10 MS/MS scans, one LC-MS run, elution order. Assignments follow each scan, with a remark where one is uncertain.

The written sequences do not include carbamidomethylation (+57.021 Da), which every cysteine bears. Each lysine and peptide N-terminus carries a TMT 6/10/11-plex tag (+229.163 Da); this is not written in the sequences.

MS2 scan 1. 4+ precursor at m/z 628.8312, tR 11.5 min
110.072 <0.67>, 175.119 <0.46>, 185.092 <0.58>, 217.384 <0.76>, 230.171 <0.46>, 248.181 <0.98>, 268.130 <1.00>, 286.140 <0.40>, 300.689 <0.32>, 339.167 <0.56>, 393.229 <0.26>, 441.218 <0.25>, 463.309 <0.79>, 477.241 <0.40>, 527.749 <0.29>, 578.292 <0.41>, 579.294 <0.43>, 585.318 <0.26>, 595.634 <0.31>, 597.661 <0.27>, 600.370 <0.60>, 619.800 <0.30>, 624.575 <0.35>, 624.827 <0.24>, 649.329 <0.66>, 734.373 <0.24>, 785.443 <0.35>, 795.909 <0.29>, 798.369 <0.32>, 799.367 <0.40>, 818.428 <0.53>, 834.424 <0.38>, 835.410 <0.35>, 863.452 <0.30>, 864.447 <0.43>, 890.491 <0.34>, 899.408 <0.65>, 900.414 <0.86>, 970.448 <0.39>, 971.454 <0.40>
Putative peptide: KYTQSYSNCHGQHSK
Certainty: 90%
Peak labels:
mz,ion
463.309,y2
600.370,y3
300.689,y3²⁺
785.443,y5
393.229,y5²⁺
795.909,b9²⁺
864.447,b10²⁺
595.634,b11³⁺
624.575,p-NH3⁴⁺
110.072,Imm-H
230.171,cleaved tag
624.827,p-NH3⁴⁺ iso1

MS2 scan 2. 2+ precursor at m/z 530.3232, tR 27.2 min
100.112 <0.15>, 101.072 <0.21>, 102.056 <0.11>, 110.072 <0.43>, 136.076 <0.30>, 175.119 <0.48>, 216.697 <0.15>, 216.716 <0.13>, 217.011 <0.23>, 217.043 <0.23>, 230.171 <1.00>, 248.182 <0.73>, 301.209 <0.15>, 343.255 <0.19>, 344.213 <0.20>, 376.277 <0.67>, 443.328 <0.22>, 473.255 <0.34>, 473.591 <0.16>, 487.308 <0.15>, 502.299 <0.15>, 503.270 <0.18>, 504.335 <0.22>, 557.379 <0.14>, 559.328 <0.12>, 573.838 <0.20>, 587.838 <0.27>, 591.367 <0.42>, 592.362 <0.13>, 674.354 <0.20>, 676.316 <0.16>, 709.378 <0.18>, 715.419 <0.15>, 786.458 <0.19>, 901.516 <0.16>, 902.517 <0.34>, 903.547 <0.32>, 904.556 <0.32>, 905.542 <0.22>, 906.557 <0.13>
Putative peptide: ASDVLAVR
Certainty: 90%
Peak labels:
mz,ion
175.119,y1
557.379,y5
301.209,b1
503.270,b3
715.419,b5
786.458,b6
230.171,cleaved tag

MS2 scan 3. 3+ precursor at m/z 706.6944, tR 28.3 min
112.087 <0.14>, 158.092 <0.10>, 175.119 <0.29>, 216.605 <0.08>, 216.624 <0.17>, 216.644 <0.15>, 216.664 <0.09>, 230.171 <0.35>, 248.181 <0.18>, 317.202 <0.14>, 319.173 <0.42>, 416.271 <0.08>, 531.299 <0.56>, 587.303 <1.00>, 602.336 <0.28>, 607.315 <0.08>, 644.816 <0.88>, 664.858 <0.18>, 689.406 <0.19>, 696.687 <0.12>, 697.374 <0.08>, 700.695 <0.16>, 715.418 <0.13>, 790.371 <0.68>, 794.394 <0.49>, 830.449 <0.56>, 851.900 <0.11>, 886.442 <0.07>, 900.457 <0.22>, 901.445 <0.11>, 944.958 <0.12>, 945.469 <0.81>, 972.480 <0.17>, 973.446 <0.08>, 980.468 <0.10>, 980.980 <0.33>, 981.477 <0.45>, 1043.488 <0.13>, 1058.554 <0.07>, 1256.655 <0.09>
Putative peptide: SVDALDDINRPGSTESGR
Certainty: 99%
Peak labels:
mz,ion
175.119,y1
319.173,y3
790.371,y8
587.303,y11²⁺
644.816,y12²⁺
794.394,y15²⁺
851.900,y16²⁺
901.445,y17²⁺
317.202,b1
416.271,b2
531.299,b3
602.336,b4
715.418,b5
830.449,b6
945.469,b7
1058.554,b8
664.858,b10²⁺
900.457,b15²⁺
972.480,b17²⁺
158.092,y1-NH3
1043.488,y10-NH3
700.695,p-H2O³⁺
112.087,Imm-R-NH3
230.171,cleaved tag

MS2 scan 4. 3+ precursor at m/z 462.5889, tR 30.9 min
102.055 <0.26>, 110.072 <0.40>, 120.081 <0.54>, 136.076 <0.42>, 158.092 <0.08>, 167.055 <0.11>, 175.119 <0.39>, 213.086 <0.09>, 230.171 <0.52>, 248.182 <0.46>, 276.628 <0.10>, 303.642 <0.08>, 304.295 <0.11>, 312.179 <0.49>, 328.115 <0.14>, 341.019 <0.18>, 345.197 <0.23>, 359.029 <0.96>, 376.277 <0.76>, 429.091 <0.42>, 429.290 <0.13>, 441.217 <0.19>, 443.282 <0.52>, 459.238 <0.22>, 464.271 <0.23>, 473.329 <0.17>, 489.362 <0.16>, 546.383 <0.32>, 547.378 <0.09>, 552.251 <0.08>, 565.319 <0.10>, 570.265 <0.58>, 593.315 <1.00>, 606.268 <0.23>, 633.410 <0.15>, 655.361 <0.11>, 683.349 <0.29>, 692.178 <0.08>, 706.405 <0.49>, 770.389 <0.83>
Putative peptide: DNM(ox)FSGLK
Certainty: 99%
Peak labels:
mz,ion
376.277,y1
489.362,y2
546.383,y3
633.410,y4
464.271,y6²⁺
345.197,b1
459.238,b2
606.268,b3
120.081,Imm-F
230.171,cleaved tag

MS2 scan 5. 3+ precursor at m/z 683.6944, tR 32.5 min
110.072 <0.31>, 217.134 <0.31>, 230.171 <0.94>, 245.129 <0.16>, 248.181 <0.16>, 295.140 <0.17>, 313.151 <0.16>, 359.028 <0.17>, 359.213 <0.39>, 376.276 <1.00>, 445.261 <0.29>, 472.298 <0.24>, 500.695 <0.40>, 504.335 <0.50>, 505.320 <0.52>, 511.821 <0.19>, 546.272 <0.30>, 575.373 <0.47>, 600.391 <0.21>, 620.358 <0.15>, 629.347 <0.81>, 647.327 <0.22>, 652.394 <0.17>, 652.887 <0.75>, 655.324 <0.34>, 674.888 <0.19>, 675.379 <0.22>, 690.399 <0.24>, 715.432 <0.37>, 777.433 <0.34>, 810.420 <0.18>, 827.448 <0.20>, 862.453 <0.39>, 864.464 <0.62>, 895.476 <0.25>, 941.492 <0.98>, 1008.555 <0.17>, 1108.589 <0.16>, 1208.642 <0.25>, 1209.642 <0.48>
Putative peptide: TNPSPTNPFSSDAQK
Certainty: 99%
Peak labels:
mz,ion
376.276,y1
504.335,y2
575.373,y3
690.399,y4
777.433,y5
864.464,y6
1108.589,y8
445.261,b2
629.347,b4
827.448,b6
941.492,b7
810.420,b6-NH3
217.134,int. PF-CO
245.129,int. PF
295.140,int. PTN-H2O
313.151,int. PTN
230.171,cleaved tag

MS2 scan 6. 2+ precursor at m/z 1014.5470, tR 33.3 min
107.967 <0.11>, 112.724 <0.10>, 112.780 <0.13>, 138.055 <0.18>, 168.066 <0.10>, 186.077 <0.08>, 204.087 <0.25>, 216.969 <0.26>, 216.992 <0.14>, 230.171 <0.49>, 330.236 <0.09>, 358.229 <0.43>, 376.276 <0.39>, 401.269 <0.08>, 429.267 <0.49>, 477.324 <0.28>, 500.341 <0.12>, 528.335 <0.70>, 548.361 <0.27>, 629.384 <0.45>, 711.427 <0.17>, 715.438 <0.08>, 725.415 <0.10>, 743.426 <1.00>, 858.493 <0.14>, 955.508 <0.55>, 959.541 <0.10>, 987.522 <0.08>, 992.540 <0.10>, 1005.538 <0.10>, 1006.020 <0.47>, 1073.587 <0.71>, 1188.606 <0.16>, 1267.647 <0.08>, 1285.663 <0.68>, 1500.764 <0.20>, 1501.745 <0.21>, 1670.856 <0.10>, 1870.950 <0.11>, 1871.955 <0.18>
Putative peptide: QATGRFEEDFIEK
Certainty: 60%
Alternatives: another sequence or form 40%
Peak labels:
mz,ion
376.276,y1
1285.663,y8
1670.856,y12
358.229,b1
429.267,b2
743.426,b5
1267.647,y8-H2O
725.415,b5-H2O
330.236,a1
401.269,a2
715.438,a5
1005.538,p-H2O²⁺
1006.020,p-NH3²⁺
230.171,cleaved tag

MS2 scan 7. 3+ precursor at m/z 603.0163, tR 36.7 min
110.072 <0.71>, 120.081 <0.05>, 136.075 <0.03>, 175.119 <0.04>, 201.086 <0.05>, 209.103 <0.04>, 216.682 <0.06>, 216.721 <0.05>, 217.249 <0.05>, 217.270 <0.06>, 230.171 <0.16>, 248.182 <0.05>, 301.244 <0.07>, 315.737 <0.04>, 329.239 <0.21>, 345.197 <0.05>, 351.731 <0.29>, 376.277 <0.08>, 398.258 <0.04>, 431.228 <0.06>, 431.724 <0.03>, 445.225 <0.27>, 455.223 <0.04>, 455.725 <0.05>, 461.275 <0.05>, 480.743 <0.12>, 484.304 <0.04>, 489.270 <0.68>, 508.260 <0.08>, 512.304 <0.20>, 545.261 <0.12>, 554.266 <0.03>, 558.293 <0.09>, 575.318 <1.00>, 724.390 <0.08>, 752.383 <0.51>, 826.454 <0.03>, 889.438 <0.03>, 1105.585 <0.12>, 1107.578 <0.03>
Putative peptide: KDPYANLMLQR
Certainty: 55%
Alternatives: another sequence or form 45%
Peak labels:
mz,ion
175.119,y1
1105.585,y9
351.731,b2²⁺
136.075,Imm-Y
230.171,cleaved tag

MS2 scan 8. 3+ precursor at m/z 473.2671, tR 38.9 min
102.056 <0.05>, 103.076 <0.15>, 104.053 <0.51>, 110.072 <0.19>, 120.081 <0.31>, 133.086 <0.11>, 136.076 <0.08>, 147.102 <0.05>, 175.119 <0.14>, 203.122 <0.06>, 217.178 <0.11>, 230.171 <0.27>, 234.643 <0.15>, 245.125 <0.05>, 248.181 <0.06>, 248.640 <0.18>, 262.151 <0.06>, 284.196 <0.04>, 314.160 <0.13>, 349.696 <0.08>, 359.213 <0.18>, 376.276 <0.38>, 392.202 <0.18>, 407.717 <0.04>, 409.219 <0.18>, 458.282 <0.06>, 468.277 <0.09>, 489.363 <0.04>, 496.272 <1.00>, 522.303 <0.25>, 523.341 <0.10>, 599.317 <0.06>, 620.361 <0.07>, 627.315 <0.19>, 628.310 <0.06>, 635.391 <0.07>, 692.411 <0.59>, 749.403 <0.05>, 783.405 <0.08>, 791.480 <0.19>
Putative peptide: EHMVGIIFSR
Certainty: 99%
Peak labels:
mz,ion
175.119,y1
262.151,y2
409.219,y3
522.303,y4
635.391,y5
692.411,y6
791.480,y7
359.213,b1
496.272,b2
248.640,b2²⁺
627.315,b3
314.160,b3²⁺
783.405,b5
392.202,b5²⁺
245.125,y2-NH3
468.277,a2
599.317,a3
284.196,int. GII
102.056,Imm-E
104.053,Imm-M
110.072,Imm-H
120.081,Imm-F
230.171,cleaved tag

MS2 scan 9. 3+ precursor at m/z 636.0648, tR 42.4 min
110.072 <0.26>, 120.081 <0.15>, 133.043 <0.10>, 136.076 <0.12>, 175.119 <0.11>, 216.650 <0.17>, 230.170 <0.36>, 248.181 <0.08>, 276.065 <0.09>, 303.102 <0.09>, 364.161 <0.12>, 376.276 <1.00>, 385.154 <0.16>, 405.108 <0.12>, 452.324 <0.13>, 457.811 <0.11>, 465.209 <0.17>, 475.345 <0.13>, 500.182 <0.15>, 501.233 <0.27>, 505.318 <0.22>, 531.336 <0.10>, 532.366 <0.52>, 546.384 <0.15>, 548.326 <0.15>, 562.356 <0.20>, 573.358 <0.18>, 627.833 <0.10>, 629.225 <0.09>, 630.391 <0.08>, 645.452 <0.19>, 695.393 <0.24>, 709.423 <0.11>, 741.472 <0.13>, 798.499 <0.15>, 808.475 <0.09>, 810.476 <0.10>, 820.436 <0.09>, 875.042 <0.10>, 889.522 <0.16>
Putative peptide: KVINAFNDGLK
Certainty: 65%
Alternatives: HELTGHKVAVK 5%; another sequence or form 30%
More than one peptide fits the precursor and some of the fragments.
Peak labels, taking the likeliest candidate:
mz,ion
376.276,y1
546.384,y3
709.423,b9²⁺
630.391,p-NH3³⁺
120.081,Imm-F
230.170,cleaved tag

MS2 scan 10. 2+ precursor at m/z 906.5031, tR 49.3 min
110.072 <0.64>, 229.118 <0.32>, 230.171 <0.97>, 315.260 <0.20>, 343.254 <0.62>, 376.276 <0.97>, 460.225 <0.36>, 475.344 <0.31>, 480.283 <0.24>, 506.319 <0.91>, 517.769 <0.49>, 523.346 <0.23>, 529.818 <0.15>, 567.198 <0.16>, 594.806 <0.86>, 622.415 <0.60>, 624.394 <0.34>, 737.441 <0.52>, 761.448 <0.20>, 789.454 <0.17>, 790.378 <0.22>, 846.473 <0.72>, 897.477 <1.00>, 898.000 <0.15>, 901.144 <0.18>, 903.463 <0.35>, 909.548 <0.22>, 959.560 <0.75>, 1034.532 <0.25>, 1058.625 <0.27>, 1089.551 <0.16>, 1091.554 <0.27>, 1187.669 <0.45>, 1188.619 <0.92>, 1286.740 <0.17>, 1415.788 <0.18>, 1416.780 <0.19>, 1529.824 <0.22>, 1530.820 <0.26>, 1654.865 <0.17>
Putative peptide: DDGSSVIWVTFK
Certainty: 99%
Peak labels:
mz,ion
376.276,y1
523.346,y2
624.394,y3
909.548,y5
460.225,b2
790.378,b6
903.463,b7
1089.551,b8
1188.619,b9
506.319,y2-NH3
898.000,p-NH3²⁺
230.171,cleaved tag
Probable second peptide in the scan: LYPWGIVEVENPGHCDFVK, 3+, precursor 906.48. Ions: y2 475.344, y3 622.415, y4 737.441, b4 789.454, b5 846.473, y5 897.477, b6 959.560, y6 1034.532, b7 1058.625, y7 1091.554, b8 1187.669, b9 1286.740, b10 1415.788, b11 1529.824

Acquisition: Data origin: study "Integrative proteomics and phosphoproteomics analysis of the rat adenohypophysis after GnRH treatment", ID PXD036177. Taxonomy: Rattus norvegicus. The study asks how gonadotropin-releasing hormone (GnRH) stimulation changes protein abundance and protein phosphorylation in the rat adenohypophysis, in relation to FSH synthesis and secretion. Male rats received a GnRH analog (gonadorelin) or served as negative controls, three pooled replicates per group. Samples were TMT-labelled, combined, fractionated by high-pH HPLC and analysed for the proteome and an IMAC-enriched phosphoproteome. Sample conditions: material: adenohypophysis; multiplexed conditions: negative control and GnRH (gonadorelin) treated. Digestion was done with trypsin. MS/MS on Q Exactive HF, fragmentation by HCD.